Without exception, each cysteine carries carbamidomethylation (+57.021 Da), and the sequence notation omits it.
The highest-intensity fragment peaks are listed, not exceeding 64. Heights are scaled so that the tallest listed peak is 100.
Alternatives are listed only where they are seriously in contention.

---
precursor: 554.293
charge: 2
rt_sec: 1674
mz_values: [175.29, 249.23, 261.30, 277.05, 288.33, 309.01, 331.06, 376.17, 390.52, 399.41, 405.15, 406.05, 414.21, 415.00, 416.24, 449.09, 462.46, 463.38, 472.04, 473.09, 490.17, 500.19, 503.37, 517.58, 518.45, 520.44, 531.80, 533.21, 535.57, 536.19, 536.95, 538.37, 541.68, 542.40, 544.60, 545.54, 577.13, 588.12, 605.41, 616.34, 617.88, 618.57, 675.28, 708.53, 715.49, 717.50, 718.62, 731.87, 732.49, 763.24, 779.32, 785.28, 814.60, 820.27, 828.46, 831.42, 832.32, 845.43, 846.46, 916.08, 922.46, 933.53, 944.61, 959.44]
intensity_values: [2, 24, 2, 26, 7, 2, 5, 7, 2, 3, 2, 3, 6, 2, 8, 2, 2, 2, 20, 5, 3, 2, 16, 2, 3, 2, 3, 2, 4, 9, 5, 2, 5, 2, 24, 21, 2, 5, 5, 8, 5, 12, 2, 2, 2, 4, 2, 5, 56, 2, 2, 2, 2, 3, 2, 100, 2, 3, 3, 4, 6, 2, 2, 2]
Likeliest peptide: YLVNDSQLR
Conf.: 99%
Other contenders: nothing close
PTMs: none
Molecular formula: C48H78N14O16
Theoretical neutral mass: 1106.5720 Da
Bonds covered: 7 of 8
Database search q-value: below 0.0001
Order taken from the database: Y1-L2
Peaks accounted for:
  175.29 y1
  288.33 y2
  416.24 y3
  503.37 y4
  618.57 y5
  732.49 y6
  831.42 y7
  277.05 b2
  376.17 b3
  490.17 b4
  605.41 b5
  820.27 b7
  588.12 b5-NH3
  675.28 b6-NH3
  249.23 a2
  832.32 y7 iso1

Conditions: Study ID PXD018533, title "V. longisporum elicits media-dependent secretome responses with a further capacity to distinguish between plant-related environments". In terms of species, the sample is from Verticillium longisporum. Sample details: strain: Vl43; material: culture supernatant (exoproteome); medium: simulated xylem medium; time: 4 days in test medium after 4 days pre-culture. Proteolysis: trypsin. The fragmentation method was CID, and the measurements were made on LTQ Orbitrap Velos. MS2 resolution: low (0.5 m/z tolerance).